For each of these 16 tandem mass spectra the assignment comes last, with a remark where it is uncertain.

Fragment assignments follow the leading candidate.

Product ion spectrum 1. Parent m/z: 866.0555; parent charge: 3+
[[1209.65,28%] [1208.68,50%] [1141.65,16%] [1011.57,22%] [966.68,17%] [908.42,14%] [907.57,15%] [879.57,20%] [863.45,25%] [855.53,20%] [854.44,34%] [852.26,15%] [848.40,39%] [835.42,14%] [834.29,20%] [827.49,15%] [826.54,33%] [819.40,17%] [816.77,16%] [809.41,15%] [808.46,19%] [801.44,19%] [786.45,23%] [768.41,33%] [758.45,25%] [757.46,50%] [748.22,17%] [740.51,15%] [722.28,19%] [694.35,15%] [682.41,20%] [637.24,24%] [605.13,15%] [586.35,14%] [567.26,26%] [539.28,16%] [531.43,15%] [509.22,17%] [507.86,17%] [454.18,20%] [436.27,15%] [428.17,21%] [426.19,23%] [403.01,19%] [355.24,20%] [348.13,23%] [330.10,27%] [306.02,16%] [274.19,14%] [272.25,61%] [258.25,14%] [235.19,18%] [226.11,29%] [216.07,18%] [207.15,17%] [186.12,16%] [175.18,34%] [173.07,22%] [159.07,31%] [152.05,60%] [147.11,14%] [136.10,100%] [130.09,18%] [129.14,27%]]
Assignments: y_1 +R at 175.18, y_2 +P at 272.25, b_2 +DG at 173.07, b_4 2+ +GS at 159.07, b_5 +H at 454.18, b_6 +I at 567.26, b_7 +D at 682.41, b_14 2+ at 694.35, y_7-H3PO4 at 757.46, y_8-H3PO4 at 854.44, y_11-H3PO4 at 1208.68, y_18-H3PO4 2+ at 966.68, a_5 at 426.19, a_6 at 539.28
Possible peptides: {"DGGSHIDSTVSPHPQEPMLTAS[Phospho]PR": "probable, 85%", "DGGSHIDSTVSPHPQEPMLT[Phospho]ASPR": "unlikely, 15%"}
Residues whose order the peaks leave open: D1-G2, G3-S4, S8-P14, Q15-S22

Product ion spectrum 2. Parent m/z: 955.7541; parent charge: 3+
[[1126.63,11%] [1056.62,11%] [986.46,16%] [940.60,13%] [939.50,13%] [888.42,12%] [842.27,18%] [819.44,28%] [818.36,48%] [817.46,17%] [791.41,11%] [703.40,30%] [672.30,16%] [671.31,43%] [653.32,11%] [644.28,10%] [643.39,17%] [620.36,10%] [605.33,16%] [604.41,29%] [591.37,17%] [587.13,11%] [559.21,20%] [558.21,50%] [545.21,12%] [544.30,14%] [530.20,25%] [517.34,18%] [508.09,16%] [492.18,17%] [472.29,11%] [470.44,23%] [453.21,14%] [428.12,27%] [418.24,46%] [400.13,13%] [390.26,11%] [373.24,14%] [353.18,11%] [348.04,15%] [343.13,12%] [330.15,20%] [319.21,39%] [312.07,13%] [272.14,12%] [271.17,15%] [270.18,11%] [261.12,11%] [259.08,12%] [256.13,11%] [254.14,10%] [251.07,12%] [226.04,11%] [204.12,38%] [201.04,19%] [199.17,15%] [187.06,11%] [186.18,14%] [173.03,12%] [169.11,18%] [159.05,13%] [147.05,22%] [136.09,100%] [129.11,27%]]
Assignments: y_1 +K at 147.05, y_2 +G at 204.12, y_3 +D at 319.21, y_4 +V at 418.24, y_5 +V at 517.34, y_6 +S at 604.41, y_7 +V at 703.40, y_8 +N at 817.46, y_9 +A at 888.42, y_11 +PA at 1056.62, b_5 at 558.21, b_6 +I at 671.31, b_7 +F at 818.36, b_9 +PA at 986.46, b_10 2+ +T at 544.30, y_1-H2O at 129.11, b_3-H2O at 256.13, b_6-H2O at 653.32, a_2 at 159.05, a_5 at 530.20, y_18 2+ or b_18-H3PO4 2+ at 940.60, b_5 isotope at 559.21, b_6 isotope at 672.30, b_7 isotope at 819.44
Possible peptides: {"DASFHIFPATS[Phospho]TAESS[Phospho]PAANVSVVDGK": "unlikely, 25%", "DASFHIFPATSTAES[Phospho]S[Phospho]PAANVSVVDGK": "unlikely, 20%", "DASFHIFPATST[Phospho]AESS[Phospho]PAANVSVVDGK": "unlikely, 15%", "DASFHIFPATS[Phospho]TAES[Phospho]SPAANVSVVDGK": "unlikely, 10%"}

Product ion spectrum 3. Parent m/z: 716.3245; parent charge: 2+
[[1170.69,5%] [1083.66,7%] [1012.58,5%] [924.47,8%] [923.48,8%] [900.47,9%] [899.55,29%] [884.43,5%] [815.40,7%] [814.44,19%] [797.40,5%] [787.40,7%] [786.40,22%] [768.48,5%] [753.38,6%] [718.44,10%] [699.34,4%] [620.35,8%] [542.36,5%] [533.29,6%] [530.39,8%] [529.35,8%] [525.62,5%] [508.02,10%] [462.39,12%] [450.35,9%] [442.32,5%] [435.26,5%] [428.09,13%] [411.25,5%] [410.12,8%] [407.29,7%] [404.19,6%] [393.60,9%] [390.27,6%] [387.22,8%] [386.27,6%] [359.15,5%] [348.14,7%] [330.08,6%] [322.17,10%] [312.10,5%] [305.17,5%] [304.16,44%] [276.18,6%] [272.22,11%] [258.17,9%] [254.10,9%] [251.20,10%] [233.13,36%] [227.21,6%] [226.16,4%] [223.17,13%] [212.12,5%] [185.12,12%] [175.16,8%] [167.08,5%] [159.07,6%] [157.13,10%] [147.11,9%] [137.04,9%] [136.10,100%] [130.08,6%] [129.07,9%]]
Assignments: y_1 +K at 147.11, y_2 +E at 276.18, y_3 +Q at 404.19, y_4 +E at 533.29, y_5 +S at 620.35, y_7 +S[Phospho]P at 884.43, b_2 +YS at 251.20, b_3 +A at 322.17, b_4 +L at 435.26, y_1-H2O at 129.07, y_2-H2O at 258.17, y_3-H2O at 386.27, y_3-NH3 at 387.22, y_6-H2O at 699.34, y_7-H3PO4 at 786.40, y_8-H3PO4 2+ at 450.35, y_9-H3PO4 at 1012.58, y_10-H3PO4 at 1083.66, y_10-H3PO4 2+ at 542.36, y_11-H3PO4 at 1170.69, b_2-H2O at 233.13, b_3-H2O at 304.16, b_5-H2O at 530.39, a_2 at 223.17, a_4 at 407.29, y_8-H3PO4 or b_8 at 899.55, y_7-H3PO4 isotope at 787.40
Possible peptides: {"YSALLS[Phospho]PSEQEK": "probable, 95%"}
Residues whose order the peaks leave open: Y1-S2, S6-P7

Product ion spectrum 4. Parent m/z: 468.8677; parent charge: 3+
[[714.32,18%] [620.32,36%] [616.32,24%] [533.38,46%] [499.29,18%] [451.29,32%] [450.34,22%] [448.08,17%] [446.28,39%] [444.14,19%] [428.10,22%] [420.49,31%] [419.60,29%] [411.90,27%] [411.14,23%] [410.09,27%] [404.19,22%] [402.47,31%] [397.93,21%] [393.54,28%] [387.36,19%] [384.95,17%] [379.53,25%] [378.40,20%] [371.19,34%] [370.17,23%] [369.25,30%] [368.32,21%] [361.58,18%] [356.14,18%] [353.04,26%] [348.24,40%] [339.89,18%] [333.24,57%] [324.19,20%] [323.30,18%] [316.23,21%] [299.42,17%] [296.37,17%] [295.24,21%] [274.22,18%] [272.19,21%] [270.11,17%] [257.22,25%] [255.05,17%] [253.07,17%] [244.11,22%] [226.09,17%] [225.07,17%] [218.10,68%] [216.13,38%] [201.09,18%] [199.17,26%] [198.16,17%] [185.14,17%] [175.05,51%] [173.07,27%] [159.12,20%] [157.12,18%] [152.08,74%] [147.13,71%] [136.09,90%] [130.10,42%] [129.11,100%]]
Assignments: y_1 +K at 147.13, y_2 +A at 218.10, y_3 +D at 333.24, y_4 +L at 446.28, y_5 +S at 533.38, y_6 +S at 620.32, y_8 2+ +DA at 404.19, b_2 +SK at 216.13, b_6 at 714.32, y_1-H2O at 129.11, y_2-NH3 at 201.09, b_2-H2O at 198.16, b_2-NH3 at 199.17, b_6-H3PO4 at 616.32
Possible peptides: {"SKS[Phospho]ESDASSLDAK": "likely, 65%", "SKSES[Phospho]DASSLDAK": "unlikely, 30%", "S[Phospho]KSESDASSLDAK": "unlikely, 5%"}

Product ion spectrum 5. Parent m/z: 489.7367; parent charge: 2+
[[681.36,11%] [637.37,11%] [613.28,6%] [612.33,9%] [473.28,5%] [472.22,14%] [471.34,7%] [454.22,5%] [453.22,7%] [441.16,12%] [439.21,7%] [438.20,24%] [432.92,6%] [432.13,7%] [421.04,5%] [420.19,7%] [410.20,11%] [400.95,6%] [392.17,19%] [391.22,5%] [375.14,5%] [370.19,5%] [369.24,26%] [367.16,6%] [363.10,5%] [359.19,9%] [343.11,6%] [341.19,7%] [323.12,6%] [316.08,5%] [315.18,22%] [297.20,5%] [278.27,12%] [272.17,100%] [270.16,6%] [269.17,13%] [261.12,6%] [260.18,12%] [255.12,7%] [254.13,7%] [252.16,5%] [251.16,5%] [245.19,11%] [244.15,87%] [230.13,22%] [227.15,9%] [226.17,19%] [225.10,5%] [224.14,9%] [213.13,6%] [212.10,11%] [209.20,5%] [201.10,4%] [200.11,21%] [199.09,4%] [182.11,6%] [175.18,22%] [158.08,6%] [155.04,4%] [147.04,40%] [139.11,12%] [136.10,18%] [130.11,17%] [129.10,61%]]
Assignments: y_1 +K at 147.04, y_2 +P at 244.15, y_3 +D at 359.19, y_6 +PGV at 612.33, b_2 +AK at 200.11, b_3 +S[Phospho] at 367.16, y_1-H2O at 129.10, y_2-H2O at 226.17, y_7-H3PO4 at 681.36, b_2-H2O at 182.11, b_3-H3PO4 at 269.17, b_5-H3PO4 2+ at 212.10, b_7-H3PO4 at 637.37
Possible peptides: {"AKS[Phospho]PGVDPK": "confident, 99%"}
Residues whose order the peaks leave open: A1-K2, P4-V6

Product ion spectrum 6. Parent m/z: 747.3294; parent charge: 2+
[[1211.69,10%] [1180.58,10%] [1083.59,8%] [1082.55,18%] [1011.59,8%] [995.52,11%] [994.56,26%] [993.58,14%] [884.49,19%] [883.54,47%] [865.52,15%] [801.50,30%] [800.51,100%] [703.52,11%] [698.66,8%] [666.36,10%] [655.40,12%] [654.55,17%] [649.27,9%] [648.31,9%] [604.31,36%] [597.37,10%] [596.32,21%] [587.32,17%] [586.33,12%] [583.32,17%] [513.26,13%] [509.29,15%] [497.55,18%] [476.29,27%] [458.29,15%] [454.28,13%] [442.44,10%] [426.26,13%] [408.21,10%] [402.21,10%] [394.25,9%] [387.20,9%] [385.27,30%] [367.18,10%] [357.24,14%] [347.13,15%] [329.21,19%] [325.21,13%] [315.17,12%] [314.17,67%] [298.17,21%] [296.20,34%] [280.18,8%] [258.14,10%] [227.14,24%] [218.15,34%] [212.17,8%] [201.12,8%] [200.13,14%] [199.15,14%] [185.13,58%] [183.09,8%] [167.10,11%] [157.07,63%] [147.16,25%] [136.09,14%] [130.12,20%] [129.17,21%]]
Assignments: y_1 +K at 147.16, y_2 +A at 218.15, y_3 +E at 347.13, y_4 +E at 476.29, y_5 +Q at 604.31, y_6 +V at 703.52, y_7 +P at 800.51, y_10 +AQT[Phospho] at 1180.58, b_2 +SP at 185.13, b_3 +E at 314.17, b_4 +A at 385.27, b_5 +Q at 513.26, y_1-H2O at 129.17, y_2-H2O at 200.13, y_3-H2O at 329.21, y_4-H2O at 458.29, y_5-H2O at 586.33, y_5-NH3 at 587.32, y_8-H3PO4 at 883.54, y_8-H3PO4 2+ at 442.44, y_9-H3PO4 at 1011.59, y_10-H3PO4 at 1082.55, y_11-H3PO4 at 1211.69, b_2-H2O at 167.10, b_3-H2O at 296.20, b_4-H2O at 367.18, b_6-H3PO4 at 596.32, a_2 at 157.07, a_4 at 357.24, precursor-H3PO4 2+ at 698.66, b_6-H3PO4 isotope at 597.37, y_7 isotope at 801.50, y_8-H3PO4 isotope at 884.49, y_10-H3PO4 isotope at 1083.59
Possible peptides: {"SPEAQT[Phospho]PVQEEAK": "confident, 99%"}
Residues whose order the peaks leave open: S1-P2

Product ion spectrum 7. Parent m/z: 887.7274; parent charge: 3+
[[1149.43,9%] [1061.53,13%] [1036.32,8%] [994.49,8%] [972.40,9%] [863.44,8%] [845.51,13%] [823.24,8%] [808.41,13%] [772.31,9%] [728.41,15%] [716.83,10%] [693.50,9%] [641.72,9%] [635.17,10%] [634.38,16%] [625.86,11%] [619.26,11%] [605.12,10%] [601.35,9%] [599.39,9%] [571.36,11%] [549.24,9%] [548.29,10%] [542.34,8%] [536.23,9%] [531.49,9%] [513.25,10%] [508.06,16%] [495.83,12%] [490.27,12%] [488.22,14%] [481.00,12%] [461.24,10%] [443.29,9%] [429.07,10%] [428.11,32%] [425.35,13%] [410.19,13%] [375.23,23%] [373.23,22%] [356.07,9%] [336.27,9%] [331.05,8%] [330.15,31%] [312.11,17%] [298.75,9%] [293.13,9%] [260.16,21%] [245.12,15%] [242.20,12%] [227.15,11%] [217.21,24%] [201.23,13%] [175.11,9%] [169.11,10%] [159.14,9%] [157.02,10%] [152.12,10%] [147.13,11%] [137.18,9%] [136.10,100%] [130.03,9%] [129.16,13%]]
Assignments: none made
Possible peptides: none found

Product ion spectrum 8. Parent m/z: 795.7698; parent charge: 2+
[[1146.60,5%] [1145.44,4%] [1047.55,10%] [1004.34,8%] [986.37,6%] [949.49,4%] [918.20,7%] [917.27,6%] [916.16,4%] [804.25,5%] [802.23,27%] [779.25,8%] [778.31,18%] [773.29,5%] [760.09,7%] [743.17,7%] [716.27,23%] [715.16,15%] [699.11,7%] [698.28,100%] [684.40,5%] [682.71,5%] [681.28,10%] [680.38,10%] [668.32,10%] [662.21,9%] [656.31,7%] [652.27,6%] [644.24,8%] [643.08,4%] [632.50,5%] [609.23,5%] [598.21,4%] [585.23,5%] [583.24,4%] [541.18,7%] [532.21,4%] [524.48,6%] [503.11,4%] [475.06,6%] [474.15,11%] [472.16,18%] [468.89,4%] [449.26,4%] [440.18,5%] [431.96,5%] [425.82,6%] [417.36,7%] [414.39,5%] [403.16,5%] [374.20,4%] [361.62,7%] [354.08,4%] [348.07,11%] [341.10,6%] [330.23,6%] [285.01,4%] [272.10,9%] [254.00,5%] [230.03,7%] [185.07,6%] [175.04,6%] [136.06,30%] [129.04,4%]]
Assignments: y_1 +R at 175.04, y_4 +GGQ at 417.36, y_5 +G at 474.15, b_4 at 374.20, b_8 at 778.31, y_9-H3PO4 at 802.23, y_11-H3PO4 at 1004.34, b_5-NH3 at 472.16, b_8 isotope at 779.25
Possible peptides: {"GSDNDSDSGS[Phospho]DGGGQR": "probable, 85%", "GSDNDSDS[Phospho]GSDGGGQR": "unlikely, 10%"}
Residues whose order the peaks leave open: G1-N4, D5-S8, G9-D11, G13-Q15

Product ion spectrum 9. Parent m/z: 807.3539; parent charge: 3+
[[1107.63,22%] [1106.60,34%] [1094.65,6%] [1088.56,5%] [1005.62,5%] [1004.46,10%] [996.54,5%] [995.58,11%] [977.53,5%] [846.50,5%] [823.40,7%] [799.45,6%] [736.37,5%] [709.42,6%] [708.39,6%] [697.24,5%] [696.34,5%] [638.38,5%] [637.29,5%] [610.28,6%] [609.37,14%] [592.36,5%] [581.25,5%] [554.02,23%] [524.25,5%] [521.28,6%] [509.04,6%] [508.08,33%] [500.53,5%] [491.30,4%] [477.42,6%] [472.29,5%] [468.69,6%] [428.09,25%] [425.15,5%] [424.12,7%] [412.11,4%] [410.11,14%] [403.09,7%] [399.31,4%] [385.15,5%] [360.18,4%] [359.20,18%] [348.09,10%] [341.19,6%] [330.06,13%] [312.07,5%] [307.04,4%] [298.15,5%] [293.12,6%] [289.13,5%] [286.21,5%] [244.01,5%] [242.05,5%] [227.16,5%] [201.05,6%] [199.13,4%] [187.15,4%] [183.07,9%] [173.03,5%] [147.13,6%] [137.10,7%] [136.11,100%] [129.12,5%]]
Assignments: y_1 +K at 147.13, y_3 +PD at 359.20, y_4 +L at 472.29, y_5 +H at 609.37, y_6 +S at 696.34, y_9 +DAL at 995.58, y_10 +V at 1094.65, y_13 2+ +S[Phospho]PL at 736.37, b_2 +EA at 201.05, b_6 at 637.29, y_1-H2O at 129.12, y_3-H2O at 341.19, y_5-NH3 at 592.36, y_9-H2O at 977.53, y_20-H3PO4 2+ at 1004.46, b_2-H2O at 183.07, b_3-H2O at 298.15, b_22-H3PO4 2+ at 1088.56, y_3 isotope at 360.18, y_9 isotope at 996.54
Possible peptides: {"EADGS[Phospho]PAGPSS[Phospho]PLVDALSHLPDK": "likely, 80%", "EADGSPAGPS[Phospho]S[Phospho]PLVDALSHLPDK": "unlikely, 15%"}

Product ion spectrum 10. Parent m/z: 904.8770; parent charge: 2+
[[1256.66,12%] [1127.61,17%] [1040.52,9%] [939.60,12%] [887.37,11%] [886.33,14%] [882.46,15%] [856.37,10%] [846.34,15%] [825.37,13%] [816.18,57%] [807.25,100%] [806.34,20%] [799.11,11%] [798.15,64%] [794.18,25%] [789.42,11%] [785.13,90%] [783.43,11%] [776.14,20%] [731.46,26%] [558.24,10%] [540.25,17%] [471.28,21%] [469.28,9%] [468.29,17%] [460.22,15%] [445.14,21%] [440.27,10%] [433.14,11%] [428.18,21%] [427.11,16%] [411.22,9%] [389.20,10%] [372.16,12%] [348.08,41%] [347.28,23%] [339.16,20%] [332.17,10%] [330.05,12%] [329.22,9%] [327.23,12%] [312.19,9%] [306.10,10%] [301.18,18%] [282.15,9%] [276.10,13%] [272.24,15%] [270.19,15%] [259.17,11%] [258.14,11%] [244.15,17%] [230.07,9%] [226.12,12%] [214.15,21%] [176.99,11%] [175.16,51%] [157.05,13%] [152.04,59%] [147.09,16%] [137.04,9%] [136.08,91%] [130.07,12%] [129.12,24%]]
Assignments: none made
Possible peptides: unknown

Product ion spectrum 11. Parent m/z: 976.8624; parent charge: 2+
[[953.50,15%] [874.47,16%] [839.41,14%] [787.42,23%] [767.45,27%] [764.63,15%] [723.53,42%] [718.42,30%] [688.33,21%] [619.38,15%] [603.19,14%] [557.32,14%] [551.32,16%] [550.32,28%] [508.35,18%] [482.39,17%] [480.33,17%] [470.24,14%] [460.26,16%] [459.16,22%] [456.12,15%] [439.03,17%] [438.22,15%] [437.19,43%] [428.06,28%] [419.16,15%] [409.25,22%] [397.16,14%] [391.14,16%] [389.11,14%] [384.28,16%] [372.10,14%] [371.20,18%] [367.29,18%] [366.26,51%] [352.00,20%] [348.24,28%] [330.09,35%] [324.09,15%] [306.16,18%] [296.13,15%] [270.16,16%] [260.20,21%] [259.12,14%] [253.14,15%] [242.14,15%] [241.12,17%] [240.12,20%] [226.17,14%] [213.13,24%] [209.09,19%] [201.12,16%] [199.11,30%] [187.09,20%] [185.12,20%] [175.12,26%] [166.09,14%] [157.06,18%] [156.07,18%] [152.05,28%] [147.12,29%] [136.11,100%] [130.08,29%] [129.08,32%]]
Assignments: y_1 +K at 147.12, y_2 +I at 260.20, y_3 +E at 389.11, y_6 +PCE at 718.42, b_3 +LDH at 366.26, b_4 +A at 437.19, b_5 +L at 550.32, y_1-H2O at 129.08, y_3-H2O at 371.20, y_7-H3PO4 at 787.42, y_8-H3PO4 at 874.47, b_3-H2O at 348.24, b_4-H2O at 419.16, b_6-H3PO4 at 619.38, a_2 at 201.12, a_4 at 409.25, b_3 isotope at 367.29, b_4 isotope at 438.22
Possible peptides: {"LDHALS[Phospho]S[Phospho]PSS[Phospho]PCEEIK": "possible, 60%", "LDHALS[Phospho]S[Phospho]PS[Phospho]SPCEEIK": "unlikely, 20%", "LDHALS[Phospho]SPS[Phospho]S[Phospho]PCEEIK": "unlikely, 15%", "LDHALSS[Phospho]PS[Phospho]S[Phospho]PCEEIK": "unlikely, 5%"}

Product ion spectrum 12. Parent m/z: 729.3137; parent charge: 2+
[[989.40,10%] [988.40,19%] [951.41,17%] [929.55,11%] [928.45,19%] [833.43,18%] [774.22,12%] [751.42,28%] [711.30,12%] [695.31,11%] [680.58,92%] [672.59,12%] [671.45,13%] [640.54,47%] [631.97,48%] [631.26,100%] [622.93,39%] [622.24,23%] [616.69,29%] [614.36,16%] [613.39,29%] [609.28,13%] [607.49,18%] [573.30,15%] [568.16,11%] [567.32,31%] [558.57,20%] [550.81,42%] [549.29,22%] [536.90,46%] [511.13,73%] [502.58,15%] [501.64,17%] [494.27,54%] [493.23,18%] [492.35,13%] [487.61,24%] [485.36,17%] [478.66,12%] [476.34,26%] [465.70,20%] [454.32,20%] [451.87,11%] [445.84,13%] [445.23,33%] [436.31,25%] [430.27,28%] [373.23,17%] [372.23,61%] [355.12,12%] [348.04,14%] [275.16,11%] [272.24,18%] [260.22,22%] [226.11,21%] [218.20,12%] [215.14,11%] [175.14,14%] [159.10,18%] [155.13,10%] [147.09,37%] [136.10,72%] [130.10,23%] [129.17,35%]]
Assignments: y_1 +K at 147.09, y_2 +L at 260.22, y_4 +GL at 430.27, y_5 +H at 567.32, y_7 +PS at 751.42, y_1-H2O at 129.17, y_5-H2O at 549.29, y_9-NH3 at 988.40, b_2-H3PO4 at 226.11, b_3-H3PO4 at 355.12, b_5-H3PO4 at 609.28, b_9-H3PO4 2+ at 494.27, b_10-H3PO4 2+ at 550.81, b_11-H3PO4 2+ at 607.49, precursor-H3PO4 2+ at 680.58, y_5 isotope at 568.16, y_9-NH3 isotope at 989.40
Possible peptides: {"S[Phospho]RESS[Phospho]PSHGLLK": "likely, 70%", "S[Phospho]RES[Phospho]SPSHGLLK": "unlikely, 25%"}

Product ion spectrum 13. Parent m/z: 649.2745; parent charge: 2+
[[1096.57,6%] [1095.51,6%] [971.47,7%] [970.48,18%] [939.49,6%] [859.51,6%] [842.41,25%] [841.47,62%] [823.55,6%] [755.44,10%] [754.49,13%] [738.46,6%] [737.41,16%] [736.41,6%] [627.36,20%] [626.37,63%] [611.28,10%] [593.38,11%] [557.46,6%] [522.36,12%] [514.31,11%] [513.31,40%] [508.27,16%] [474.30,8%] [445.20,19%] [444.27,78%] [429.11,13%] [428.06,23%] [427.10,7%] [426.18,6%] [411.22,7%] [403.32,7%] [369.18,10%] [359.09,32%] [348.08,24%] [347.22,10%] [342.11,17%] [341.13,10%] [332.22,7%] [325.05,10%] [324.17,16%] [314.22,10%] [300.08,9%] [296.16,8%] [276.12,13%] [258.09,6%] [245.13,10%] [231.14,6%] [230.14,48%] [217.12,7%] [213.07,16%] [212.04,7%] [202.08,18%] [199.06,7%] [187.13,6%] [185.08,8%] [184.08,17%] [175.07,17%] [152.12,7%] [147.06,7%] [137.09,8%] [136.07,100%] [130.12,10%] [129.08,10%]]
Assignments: y_1 +R at 175.07, y_2 +T at 276.12, y_3 +A at 347.22, y_4 +P at 444.27, y_5 +S[Phospho] at 611.28, y_8 +SQL at 939.49, b_2 +ND at 230.14, b_3 +E at 359.09, y_2-H2O at 258.09, y_4-H2O at 426.18, y_5-H3PO4 at 513.31, y_6-H3PO4 at 626.37, y_7-H3PO4 at 754.49, y_8-H3PO4 at 841.47, y_9-H3PO4 at 970.48, b_2-H2O at 212.04, b_2-NH3 at 213.07, b_3-H2O at 341.13, b_3-NH3 at 342.11, b_4-H2O at 428.06, a_2 at 202.08, a_10 at 1095.51, y_4 isotope at 445.20, y_5-H3PO4 isotope at 514.31, y_6-H3PO4 isotope at 627.36, y_8-H3PO4 isotope at 842.41, y_9-H3PO4 isotope at 971.47
Possible peptides: {"NDESQLS[Phospho]PATR": "confident, 99%"}
Residues whose order the peaks leave open: N1-D2, S4-L6

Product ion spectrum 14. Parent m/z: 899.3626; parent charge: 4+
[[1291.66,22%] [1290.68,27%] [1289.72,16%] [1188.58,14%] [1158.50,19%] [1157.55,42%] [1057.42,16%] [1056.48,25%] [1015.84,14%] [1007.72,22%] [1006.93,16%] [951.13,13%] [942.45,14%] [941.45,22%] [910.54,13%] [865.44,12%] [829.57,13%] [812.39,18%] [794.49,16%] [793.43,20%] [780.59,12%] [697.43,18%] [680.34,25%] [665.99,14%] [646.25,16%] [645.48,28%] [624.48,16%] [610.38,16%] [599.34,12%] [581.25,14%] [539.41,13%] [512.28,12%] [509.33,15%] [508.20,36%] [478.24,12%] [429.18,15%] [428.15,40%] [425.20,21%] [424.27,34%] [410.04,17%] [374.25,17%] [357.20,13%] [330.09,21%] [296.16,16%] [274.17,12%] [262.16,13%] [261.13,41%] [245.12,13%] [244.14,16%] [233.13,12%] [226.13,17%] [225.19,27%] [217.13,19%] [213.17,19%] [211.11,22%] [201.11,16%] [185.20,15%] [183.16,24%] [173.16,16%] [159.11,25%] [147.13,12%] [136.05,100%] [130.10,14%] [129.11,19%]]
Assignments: y_1 +K at 147.13, y_2 +N at 261.13, y_3 +Y at 424.27, y_4 +W at 610.38, y_5 +S at 697.43, y_6 +D at 812.39, y_7 +E at 941.45, y_8 +D at 1056.48, y_9 +T at 1157.55, b_2 +HS at 225.19, b_3 +A at 296.16, b_5 +ES at 512.28, b_6 +S at 599.34, y_1-H2O at 129.11, y_2-NH3 at 244.14, y_5-NH3 at 680.34, b_6-H2O at 581.25, b_15-H3PO4 2+ at 829.57, b_18-H3PO4 2+ at 1015.84, imm Y at 136.05, imm W at 159.11, y_7 isotope at 942.45, y_8 isotope at 1057.42, y_9 isotope at 1158.50
Possible peptides: {"HSAESSTS[Phospho]EDNS[Phospho]PEHPYLPLVTDEDSWYNK": "possible, 40%", "HSAESST[Phospho]SEDNS[Phospho]PEHPYLPLVTDEDSWYNK": "unlikely, 25%", "HSAESS[Phospho]TSEDNS[Phospho]PEHPYLPLVTDEDSWYNK": "unlikely, 10%"}

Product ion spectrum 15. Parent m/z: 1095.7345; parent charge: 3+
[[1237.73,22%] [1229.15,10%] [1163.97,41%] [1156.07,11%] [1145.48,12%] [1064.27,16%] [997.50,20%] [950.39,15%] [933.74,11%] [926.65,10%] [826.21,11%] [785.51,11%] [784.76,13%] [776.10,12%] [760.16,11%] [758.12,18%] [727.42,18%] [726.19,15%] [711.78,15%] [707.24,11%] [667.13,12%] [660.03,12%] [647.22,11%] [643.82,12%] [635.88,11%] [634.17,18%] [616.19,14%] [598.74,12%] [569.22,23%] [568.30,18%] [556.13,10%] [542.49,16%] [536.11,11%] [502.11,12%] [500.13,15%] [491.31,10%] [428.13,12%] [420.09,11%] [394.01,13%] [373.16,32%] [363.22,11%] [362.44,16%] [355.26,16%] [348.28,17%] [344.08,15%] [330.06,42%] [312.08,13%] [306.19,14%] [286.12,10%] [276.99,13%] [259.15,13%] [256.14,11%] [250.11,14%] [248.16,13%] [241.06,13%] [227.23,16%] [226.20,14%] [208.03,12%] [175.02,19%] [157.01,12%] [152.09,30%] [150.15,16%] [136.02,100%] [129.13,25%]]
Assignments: none made
Possible peptides: not identified

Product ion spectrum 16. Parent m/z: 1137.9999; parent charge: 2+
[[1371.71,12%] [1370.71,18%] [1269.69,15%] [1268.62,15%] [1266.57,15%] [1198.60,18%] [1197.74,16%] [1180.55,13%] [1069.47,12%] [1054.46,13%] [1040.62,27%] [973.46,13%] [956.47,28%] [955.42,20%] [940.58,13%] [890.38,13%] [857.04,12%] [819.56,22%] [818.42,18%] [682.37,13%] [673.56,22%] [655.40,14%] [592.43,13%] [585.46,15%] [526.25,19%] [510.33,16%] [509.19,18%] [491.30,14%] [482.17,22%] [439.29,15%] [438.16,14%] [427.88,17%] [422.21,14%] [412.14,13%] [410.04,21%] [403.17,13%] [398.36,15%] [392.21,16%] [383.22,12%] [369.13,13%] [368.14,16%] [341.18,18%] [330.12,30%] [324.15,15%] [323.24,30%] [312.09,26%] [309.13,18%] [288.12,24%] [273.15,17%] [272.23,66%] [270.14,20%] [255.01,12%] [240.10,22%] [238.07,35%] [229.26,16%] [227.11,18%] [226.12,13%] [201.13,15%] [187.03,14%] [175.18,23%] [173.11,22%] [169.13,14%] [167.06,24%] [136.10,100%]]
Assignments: none made
Possible peptides: no reliable match

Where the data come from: The biological material was derived from Mus musculus. Acquisition was done on Orbitrap Fusion Lumos. MS2 resolution: low (0.5 m/z tolerance).